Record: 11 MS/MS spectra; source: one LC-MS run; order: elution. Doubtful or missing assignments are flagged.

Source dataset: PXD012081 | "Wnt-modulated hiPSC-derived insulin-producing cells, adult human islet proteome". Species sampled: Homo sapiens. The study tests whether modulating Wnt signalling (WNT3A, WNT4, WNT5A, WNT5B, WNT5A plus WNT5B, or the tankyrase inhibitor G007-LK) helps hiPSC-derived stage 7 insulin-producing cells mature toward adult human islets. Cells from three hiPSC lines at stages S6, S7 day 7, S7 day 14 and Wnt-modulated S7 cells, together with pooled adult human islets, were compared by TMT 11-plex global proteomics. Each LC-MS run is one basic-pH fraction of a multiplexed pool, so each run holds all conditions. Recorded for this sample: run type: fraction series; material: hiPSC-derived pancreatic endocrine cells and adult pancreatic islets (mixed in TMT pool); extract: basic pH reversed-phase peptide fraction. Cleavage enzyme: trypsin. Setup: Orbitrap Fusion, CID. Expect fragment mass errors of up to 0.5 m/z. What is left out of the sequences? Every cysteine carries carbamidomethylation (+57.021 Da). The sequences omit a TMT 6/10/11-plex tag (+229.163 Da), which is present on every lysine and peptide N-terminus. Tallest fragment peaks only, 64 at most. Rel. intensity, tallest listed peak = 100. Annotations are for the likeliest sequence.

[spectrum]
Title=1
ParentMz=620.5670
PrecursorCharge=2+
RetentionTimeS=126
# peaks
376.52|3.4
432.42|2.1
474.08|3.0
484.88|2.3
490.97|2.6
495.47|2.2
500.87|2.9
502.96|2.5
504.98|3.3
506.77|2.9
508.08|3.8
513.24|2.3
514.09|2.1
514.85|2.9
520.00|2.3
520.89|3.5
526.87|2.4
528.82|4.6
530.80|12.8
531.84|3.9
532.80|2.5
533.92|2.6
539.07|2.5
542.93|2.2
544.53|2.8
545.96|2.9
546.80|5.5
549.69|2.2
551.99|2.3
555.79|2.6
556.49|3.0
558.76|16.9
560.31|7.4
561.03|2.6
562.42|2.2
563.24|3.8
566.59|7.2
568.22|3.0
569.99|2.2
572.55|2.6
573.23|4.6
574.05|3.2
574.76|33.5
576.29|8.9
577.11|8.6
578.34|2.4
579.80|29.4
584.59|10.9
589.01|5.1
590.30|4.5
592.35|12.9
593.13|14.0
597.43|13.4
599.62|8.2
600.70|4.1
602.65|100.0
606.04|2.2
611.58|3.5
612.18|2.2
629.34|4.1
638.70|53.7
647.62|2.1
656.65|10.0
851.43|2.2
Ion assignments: no ion series assigned
First choice: not identified

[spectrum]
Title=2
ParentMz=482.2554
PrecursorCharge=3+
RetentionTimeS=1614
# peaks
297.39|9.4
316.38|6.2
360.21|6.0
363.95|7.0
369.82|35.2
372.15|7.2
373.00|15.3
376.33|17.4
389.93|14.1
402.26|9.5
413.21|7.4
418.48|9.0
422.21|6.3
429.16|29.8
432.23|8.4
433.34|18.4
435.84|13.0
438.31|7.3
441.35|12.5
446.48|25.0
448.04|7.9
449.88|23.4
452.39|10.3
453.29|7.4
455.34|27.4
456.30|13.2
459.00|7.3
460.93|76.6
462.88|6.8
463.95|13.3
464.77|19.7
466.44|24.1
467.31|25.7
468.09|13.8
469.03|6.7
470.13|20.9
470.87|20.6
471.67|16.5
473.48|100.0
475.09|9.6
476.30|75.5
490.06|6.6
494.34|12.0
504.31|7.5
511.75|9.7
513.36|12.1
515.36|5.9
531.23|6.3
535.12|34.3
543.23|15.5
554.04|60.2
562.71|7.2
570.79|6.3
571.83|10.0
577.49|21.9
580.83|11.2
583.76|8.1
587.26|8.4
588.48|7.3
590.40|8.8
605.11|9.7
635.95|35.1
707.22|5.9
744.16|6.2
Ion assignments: no ion series assigned
First choice: none found

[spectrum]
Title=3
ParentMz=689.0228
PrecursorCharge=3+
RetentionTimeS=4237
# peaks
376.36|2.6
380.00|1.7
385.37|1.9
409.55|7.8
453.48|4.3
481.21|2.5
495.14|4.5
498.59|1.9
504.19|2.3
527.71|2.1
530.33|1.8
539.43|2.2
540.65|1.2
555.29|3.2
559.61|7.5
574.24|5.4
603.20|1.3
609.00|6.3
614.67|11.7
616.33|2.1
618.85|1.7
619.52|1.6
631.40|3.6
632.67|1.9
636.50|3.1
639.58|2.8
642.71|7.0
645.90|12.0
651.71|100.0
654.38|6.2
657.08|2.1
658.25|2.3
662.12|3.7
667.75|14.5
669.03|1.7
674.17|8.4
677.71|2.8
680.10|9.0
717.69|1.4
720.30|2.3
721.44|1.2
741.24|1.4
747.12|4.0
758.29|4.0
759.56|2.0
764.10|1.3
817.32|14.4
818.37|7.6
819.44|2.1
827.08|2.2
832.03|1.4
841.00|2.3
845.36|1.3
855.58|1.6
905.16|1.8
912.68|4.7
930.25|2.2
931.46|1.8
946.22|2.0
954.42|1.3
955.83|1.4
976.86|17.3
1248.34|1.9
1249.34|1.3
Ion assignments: no ion series assigned
First choice: unassigned

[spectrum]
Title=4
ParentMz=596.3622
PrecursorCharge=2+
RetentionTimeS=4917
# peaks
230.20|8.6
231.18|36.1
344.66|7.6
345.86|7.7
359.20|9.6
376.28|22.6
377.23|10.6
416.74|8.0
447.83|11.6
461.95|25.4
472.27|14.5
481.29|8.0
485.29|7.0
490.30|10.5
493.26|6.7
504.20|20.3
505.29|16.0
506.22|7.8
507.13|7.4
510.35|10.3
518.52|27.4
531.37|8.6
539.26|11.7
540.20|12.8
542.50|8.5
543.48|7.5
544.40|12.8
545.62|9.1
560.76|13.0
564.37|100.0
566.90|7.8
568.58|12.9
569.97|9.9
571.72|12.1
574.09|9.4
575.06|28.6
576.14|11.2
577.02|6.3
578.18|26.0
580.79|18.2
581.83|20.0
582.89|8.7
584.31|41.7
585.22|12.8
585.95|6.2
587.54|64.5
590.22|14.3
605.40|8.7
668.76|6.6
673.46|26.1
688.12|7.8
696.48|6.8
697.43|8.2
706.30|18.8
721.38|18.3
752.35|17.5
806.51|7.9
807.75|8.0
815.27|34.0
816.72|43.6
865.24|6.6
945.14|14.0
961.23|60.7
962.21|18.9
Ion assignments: no ion series assigned
First choice: no peptide assigned

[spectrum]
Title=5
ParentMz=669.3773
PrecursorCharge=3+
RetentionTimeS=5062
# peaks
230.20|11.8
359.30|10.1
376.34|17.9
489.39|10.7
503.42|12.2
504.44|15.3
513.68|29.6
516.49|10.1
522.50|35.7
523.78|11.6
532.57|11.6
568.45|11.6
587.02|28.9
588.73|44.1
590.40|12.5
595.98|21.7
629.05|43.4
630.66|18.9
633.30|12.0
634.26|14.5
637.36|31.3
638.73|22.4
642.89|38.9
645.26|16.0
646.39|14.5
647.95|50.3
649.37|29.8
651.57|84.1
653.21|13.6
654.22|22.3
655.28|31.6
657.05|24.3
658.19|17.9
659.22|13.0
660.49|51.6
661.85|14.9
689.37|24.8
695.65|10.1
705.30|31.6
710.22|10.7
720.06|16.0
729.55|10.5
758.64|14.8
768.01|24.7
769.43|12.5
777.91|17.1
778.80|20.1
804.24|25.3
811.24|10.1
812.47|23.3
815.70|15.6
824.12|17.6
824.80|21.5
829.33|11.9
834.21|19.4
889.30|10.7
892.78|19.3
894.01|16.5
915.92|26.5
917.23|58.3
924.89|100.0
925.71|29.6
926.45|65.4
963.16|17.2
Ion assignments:
645.26	y3 +LKR
758.64	y4 +L
522.50	y7^2 +TLA
587.02	y8^2 +E
651.57	y9^2 +E
824.80	y13^2
359.30	b1 +E
590.40	b4 +SSG
705.30	b5 +D
532.57	y2 or b8^2
First choice: ESSGDEETLALLKR, probability 0.90
Theoretical neutral mass: 2005.1097 Da | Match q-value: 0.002

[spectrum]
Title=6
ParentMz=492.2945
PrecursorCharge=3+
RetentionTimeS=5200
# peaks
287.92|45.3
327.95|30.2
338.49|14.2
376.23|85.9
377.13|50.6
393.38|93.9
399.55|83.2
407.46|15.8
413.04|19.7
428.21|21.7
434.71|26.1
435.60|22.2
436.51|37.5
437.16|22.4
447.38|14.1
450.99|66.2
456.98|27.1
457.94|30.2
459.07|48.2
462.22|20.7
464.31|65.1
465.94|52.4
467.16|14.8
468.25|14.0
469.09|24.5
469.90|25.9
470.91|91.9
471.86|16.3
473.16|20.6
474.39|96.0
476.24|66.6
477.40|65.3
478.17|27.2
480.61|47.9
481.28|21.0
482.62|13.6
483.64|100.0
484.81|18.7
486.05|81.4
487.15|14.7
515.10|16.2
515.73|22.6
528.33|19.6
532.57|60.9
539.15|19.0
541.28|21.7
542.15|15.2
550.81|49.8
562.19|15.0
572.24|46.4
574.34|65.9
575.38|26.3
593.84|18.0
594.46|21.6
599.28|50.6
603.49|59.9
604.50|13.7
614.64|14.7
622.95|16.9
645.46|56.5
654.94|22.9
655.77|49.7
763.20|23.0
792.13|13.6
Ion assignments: no ion series assigned
First choice: unidentified

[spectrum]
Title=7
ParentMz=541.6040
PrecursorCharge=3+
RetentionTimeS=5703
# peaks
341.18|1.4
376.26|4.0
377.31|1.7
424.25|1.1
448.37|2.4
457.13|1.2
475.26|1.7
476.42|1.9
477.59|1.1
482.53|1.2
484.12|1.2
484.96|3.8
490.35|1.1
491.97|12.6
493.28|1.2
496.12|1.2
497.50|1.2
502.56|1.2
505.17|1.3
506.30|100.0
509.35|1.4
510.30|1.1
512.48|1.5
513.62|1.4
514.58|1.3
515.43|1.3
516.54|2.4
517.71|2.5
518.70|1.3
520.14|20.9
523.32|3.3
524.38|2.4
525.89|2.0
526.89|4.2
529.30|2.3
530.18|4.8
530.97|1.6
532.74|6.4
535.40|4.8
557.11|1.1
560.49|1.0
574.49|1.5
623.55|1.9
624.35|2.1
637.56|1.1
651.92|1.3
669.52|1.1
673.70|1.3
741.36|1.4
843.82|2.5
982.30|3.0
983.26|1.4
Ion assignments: no ion series assigned
First choice: none found

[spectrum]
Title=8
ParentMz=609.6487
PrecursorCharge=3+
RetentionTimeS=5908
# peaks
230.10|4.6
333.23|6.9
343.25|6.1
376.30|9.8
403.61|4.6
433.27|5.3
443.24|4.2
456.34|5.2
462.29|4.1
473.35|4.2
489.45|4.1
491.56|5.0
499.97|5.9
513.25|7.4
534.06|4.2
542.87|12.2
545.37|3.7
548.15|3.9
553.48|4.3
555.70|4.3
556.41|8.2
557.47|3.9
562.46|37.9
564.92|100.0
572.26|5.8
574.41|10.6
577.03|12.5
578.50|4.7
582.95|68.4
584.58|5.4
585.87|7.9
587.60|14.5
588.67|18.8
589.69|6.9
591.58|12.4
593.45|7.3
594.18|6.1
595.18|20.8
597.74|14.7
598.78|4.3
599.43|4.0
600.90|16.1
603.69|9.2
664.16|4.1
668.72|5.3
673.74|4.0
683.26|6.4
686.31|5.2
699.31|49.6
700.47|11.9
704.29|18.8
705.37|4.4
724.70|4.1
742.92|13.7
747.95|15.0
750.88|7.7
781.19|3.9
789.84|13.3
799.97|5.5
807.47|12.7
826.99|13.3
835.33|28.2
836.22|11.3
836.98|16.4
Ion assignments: no ion series assigned
First choice: not identified

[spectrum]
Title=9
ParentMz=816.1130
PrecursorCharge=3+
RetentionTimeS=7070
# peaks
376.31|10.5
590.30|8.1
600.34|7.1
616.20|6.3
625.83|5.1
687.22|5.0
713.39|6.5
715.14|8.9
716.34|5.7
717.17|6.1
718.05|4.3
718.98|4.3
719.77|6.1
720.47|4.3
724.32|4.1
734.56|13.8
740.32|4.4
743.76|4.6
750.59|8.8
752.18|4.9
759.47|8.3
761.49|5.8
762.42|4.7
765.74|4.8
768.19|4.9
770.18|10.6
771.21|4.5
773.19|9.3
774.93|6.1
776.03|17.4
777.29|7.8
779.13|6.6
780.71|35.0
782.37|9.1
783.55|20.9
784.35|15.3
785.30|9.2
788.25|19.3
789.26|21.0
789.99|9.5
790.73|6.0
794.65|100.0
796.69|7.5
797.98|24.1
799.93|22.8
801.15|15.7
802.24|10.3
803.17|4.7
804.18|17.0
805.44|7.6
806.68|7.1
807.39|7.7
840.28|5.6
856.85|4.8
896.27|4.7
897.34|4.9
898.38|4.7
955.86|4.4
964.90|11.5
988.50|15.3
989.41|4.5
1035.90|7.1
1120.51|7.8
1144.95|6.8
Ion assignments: no ion series assigned
First choice: not identified

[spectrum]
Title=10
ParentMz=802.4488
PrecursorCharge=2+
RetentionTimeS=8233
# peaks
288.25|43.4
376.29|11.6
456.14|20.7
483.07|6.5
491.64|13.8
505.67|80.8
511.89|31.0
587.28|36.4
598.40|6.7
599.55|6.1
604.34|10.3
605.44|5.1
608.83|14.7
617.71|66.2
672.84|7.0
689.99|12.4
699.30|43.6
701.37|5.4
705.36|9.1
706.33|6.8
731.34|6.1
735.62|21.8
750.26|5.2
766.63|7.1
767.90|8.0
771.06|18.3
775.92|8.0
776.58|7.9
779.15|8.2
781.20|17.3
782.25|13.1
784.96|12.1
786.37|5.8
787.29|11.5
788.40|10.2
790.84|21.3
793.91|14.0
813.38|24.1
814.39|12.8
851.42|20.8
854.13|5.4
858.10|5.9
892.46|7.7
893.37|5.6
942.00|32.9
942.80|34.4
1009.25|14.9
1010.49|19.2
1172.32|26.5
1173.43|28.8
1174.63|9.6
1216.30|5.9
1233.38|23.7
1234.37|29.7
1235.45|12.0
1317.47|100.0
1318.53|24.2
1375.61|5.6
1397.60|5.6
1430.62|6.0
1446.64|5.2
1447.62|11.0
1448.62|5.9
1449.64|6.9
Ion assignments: no ion series assigned
First choice: no reliable match

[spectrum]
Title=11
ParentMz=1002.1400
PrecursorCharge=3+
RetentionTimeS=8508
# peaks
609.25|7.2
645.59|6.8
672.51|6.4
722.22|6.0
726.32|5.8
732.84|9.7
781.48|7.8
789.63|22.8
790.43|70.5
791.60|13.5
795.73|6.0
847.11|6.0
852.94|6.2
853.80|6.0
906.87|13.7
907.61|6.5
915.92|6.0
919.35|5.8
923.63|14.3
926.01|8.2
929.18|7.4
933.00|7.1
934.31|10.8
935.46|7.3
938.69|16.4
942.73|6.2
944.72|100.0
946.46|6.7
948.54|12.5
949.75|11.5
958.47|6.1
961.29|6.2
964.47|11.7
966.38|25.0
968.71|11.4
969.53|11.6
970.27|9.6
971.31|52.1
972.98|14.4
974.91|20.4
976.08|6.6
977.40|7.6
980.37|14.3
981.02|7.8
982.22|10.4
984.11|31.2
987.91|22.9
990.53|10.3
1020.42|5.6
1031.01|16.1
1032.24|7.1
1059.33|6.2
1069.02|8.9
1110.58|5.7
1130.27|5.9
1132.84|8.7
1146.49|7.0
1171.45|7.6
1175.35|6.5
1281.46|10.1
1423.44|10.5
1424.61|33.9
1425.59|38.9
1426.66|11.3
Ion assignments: no ion series assigned
First choice: no reliable match